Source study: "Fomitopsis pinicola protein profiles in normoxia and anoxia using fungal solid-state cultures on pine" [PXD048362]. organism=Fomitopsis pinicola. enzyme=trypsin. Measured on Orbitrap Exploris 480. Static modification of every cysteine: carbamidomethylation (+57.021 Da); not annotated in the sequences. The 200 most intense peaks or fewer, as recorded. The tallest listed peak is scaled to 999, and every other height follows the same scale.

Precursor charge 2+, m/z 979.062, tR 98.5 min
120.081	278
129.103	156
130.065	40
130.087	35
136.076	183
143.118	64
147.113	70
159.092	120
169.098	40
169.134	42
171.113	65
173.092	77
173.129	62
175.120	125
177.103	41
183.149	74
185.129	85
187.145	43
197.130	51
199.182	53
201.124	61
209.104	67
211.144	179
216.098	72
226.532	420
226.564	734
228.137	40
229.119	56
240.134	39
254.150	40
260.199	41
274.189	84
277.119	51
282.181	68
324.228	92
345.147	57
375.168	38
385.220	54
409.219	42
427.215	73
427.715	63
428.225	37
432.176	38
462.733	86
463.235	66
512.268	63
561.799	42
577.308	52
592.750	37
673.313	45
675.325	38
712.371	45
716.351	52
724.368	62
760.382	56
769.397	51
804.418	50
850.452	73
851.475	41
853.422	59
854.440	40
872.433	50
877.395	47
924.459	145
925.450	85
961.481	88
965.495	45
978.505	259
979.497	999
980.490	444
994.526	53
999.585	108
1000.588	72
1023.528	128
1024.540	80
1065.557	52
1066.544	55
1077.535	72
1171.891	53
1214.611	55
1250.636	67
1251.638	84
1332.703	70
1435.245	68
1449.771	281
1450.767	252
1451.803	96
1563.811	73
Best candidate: LAPLLPTSVAVVYFPDVR - probable, 90%
Calculated mass: 1956.1084 Da | Share of listed intensity explained: 16% | Protein match: D-lactate dehydrogenase (cytochrome) (FOMPIDRAFT_129619, S8FJL4) | Residues: 301-318 | Observed mass: 1956.109 Da
Peak labels: y13 1449.771, immonium F 120.081, y13 isotope 1450.767, immonium Y 136.076, y1 175.120, b2 185.129, y2 274.189, b3 282.181, y8 994.526, y9 1065.557